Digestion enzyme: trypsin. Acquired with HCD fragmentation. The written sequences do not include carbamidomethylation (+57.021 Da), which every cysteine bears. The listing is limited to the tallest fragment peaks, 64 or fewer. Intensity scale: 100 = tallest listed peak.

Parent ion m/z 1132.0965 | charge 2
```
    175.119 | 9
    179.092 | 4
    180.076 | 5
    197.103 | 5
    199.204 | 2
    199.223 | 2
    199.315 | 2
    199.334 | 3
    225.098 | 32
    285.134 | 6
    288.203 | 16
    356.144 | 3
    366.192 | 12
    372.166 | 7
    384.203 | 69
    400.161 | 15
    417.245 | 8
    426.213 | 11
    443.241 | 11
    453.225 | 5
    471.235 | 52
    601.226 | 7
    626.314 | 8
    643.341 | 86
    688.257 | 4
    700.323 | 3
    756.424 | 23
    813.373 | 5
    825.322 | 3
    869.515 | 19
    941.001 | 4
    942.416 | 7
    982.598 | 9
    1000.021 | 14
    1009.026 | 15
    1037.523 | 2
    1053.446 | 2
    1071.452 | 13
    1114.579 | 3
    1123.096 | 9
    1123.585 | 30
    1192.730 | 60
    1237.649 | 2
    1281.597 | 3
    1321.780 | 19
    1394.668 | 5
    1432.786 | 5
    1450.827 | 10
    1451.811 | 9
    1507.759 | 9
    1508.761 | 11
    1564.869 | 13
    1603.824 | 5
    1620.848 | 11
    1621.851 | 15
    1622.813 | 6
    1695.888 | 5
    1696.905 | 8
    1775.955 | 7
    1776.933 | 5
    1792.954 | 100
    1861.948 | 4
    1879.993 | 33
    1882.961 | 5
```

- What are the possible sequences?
  VFHSPMNEEPLLLIPEELR - confident

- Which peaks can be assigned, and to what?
  175.119 is y1 | 288.203 is y2 | 417.245 is y3 | 643.341 is y5 | 756.424 is y6 | 869.515 is y7 | 982.598 is y8 | 1192.730 is y10 | 1321.780 is y11 | 1450.827 is y12 | 1564.869 is y13 | 1695.888 is y14 | 1792.954 is y15 | 1879.993 is y16 | 1009.026 is y17^2 | 384.203 is b3 | 471.235 is b4 | 813.373 is b7 | 942.416 is b8 | 1071.452 is b9 | 1281.597 is b11 | 1394.668 is b12 | 1507.759 is b13 | 1620.848 is b14 | 626.314 is y5-NH3 | 1000.021 is y17-H2O^2 | 366.192 is b3-H2O | 453.225 is b4-H2O | 1053.446 is b9-H2O | 1603.824 is b14-NH3 | 443.241 is a4 | 1123.096 is parent-H2O^2 | 1123.585 is parent-NH3^2 | 197.103 is internal HS-CO | 225.098 is internal HS | 285.134 is internal FH | 356.144 is internal EEP | 372.166 is internal FHS | 601.226 is internal PMNEE | 1508.761 is b13 13C | 1621.851 is b14 13C | 1696.905 is y14 13C

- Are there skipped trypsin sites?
  None.

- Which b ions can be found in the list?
  b3, b4, b7, b8, b9, b11, b12, b13 and b14.

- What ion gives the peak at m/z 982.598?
  Peak at m/z 982.598, assigned y8: the last 8 residues (LLIPEELR), charge 1+.